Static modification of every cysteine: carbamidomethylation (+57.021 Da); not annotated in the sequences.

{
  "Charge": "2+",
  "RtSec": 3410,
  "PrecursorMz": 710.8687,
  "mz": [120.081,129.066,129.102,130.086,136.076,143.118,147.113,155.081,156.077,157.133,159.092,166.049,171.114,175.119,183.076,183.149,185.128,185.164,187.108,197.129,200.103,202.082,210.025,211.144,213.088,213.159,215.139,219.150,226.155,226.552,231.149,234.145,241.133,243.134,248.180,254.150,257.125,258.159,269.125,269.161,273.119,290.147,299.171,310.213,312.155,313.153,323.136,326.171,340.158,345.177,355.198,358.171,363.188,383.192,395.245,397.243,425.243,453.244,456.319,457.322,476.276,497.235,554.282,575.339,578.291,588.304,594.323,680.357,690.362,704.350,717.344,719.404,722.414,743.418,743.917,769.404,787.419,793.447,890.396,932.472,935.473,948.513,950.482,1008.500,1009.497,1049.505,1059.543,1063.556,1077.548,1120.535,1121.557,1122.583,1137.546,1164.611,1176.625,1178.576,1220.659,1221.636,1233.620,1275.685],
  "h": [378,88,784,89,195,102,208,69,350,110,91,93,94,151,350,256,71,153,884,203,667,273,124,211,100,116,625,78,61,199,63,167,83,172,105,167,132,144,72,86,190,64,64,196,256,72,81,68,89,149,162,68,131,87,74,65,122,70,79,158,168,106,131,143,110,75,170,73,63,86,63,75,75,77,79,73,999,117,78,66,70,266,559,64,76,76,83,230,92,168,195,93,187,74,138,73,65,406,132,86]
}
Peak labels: [(787.419, "y7"), (129.102, "y1-H2O"), (200.103, "b2"), (950.482, "y8"), (1221.636, "y11"), (183.076, "b2-NH3"), (312.155, "int. PDV"), (1063.556, "y9"), (147.113, "y1"), (136.076, "immonium Y"), (476.276, "y4"), (234.145, "y2"), (345.177, "y3-H2O"), (575.339, "y5"), (257.125, "b3"), (363.188, "y3"), (554.282, "int. PDVIE"), (425.243, "int. PDVI"), (340.158, "b4-H2O"), (130.086, "y1-NH3"), (1164.611, "y10"), (769.404, "y7-H2O"), (453.244, "b5-H2O"), (358.171, "b4"), (932.472, "y8-H2O"), (690.362, "y6")]
First choice: AQGTLYPDVIESK
Probability correct: 99%
Intensity explained: 39%; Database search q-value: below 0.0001; Neutral mass: 1419.723 Da; Termini: one end was not made by the enzyme; Order not shown by the fragments: A1-Q2

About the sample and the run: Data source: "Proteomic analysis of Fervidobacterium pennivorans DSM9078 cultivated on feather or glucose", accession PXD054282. Origin (species): Fervidobacterium pennivorans DSM 9078. Sample conditions: strain: DSM 9078; genome: CP003260. The proteins had been digested by trypsin. Acquisition instrument: Orbitrap Exploris 480.